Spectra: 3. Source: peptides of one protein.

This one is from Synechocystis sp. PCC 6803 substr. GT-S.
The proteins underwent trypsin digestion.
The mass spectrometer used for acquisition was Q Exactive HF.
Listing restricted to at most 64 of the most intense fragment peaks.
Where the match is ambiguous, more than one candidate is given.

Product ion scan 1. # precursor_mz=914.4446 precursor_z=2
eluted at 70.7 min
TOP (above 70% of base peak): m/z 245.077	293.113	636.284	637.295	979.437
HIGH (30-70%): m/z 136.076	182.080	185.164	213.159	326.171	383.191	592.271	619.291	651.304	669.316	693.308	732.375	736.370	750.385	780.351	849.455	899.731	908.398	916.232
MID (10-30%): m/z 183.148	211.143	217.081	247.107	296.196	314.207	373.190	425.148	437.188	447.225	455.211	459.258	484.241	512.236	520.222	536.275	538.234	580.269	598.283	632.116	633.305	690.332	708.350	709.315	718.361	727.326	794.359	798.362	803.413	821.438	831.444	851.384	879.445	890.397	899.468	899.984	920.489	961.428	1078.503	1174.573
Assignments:
| m/z | ion |
|---|---|
| 136.08 | imm(Y) |
| 182.08 | y1 |
| 183.15 | int(PL-CO) |
| 185.16 | a2 |
| 211.14 | int(PL) |
| 213.16 | b2 |
| 217.08 | int(DE-CO) |
| 245.08 | int(DE) |
| 293.11 | y2-H2O |
| 296.20 | b3-H2O |
| 314.21 | b3 |
| 326.17 | int(PLD) |
| 373.19 | int(C[+57.0215]LV) |
| 383.19 | int(GPLD) |
| 425.15 | int(TYC[+57.0215]) |
| 437.19 | int(YC[+57.0215]L) |
| 455.21 | int(PLDE) |
| 459.26 | b4-H2O |
| 538.23 | int(TYC[+57.0215]L) |
| 619.29 | b5-H2O |
| 636.28 | y5 |
| 637.30 | b5 |
| 693.31 | y6 |
| 732.38 | b6-H2O |
| 750.39 | b6 |
| 794.36 | y7 |
| 831.44 | b7-H2O |
| 849.46 | b7 |
| 851.38 | y8 |
| 890.40 | y9-H2O |
| 908.40 | y9 |
| 920.49 | b8 |
| 961.43 | y10-H2O |
| 979.44 | y10 |
| 1078.50 | y11 |
Call: IVTYC[+57.0215]LVAGGTGPLDEY
Conf.: firm, 99%

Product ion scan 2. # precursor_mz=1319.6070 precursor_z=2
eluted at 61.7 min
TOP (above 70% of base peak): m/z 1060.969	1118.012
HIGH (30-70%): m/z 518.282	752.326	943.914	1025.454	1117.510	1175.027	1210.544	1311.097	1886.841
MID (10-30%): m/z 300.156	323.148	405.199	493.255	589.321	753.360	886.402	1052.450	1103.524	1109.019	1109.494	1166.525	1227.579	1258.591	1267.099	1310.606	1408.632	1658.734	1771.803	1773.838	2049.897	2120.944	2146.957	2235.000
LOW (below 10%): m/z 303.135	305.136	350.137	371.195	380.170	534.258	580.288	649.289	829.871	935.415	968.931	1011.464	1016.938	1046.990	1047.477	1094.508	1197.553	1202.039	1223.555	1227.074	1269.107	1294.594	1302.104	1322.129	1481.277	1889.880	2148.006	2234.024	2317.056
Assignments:
| m/z | ion |
|---|---|
| 300.16 | int(AIN[+0.9840]) |
| 305.14 | b3-H2O |
| 323.15 | b3 |
| 350.14 | int(DYA) |
| 371.20 | int(AIN[+0.9840]A) |
| 380.17 | b4 |
| 405.20 | y4 |
| 493.26 | b5 |
| 518.28 | y5 |
| 580.29 | b6 |
| 589.32 | y6 |
| 752.33 | b8 |
| 829.87 | b16(2+) |
| 886.40 | b17(2+) |
| 935.42 | b18-NH3(2+) |
| 943.91 | b18(2+) |
| 1016.94 | b19-NH3(2+) |
| 1025.45 | b19(2+) |
| 1052.45 | b20-NH3(2+) |
| 1060.97 | b20(2+) |
| 1094.51 | b11 |
| 1109.02 | b21-NH3(2+) |
| 1117.51 | b21(2+) |
| 1118.01 | b21(2+) isotope |
| 1166.53 | b22-NH3(2+) |
| 1175.03 | b22(2+) |
| 1202.04 | b23-NH3(2+) |
| 1210.54 | b23(2+) |
| 1223.56 | b12 |
| 1227.07 | y23(2+) |
| 1258.59 | b24-NH3(2+) |
| 1267.10 | b24(2+) |
| 1294.59 | b13 |
| 1310.61 | parent-H2O(2+) |
| 1311.10 | parent-NH3(2+) |
| 1408.63 | b14 |
| 1658.73 | b16 |
| 1771.80 | b17 |
| 1886.84 | b18 |
| 2049.90 | b19 |
| 2120.94 | b20 |
| 2234.02 | b21 |
Call: ANHGLSGDARDEANSYLDYAIN[+0.9840]ALS
Conf.: firm, 98%

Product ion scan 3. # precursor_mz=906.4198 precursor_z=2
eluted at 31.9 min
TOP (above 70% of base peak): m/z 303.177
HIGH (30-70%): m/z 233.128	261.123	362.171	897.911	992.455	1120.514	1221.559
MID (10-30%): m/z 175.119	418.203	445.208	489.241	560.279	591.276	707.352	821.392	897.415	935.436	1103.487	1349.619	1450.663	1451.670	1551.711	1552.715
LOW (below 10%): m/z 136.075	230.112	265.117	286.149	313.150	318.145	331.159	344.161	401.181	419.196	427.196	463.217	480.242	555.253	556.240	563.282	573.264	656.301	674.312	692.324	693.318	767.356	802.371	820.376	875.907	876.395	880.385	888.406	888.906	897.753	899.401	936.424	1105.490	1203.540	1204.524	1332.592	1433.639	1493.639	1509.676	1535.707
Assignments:
| m/z | ion |
|---|---|
| 136.08 | imm(Y) |
| 175.12 | y1 |
| 230.11 | int(TQ) |
| 233.13 | a2 |
| 261.12 | b2 |
| 265.12 | int(YT) |
| 286.15 | y2-NH3 |
| 303.18 | y2 |
| 313.15 | int(TTQ-H2O) |
| 331.16 | int(TTQ) |
| 344.16 | b3-H2O |
| 362.17 | b3 |
| 401.18 | y3-NH3 |
| 418.20 | y3 |
| 445.21 | b4-H2O |
| 463.22 | b4 |
| 489.24 | y4 |
| 560.28 | y5 |
| 563.28 | a5 |
| 573.26 | b5-H2O |
| 591.28 | b5 |
| 674.31 | b6-H2O |
| 692.32 | b6 |
| 707.35 | y6 |
| 767.36 | y14-H2O(2+) |
| 802.37 | b7-H2O |
| 820.38 | b7 |
| 821.39 | y7 |
| 897.42 | parent-H2O(2+) |
| 897.91 | parent-NH3(2+) |
| 935.44 | y8 |
| 992.46 | y9 |
| 1103.49 | y10-NH3 |
| 1105.49 | b10 |
| 1120.51 | y10 |
| 1203.54 | y11-H2O |
| 1204.52 | y11-NH3 |
| 1221.56 | y11 |
| 1332.59 | y12-NH3 |
| 1349.62 | y12 |
| 1433.64 | y13-NH3 |
| 1450.66 | y13 |
| 1451.67 | y13 isotope |
| 1551.71 | y14 |
| 1552.72 | y14 isotope |
Call: PYTTQTQGNNFAADQR
Conf.: firm, 99%

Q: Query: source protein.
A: C-phycocyanin alpha subunit (cpcA, Q54715).

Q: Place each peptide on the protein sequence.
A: PYTTQTQGNNFAADQR (64-79), IVTYCLVAGGTGPLDEY (94-110), ANHGLSGDARDEANSYLDYAINALS (138-162).

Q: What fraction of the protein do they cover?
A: Coverage 36% (58/162 residues).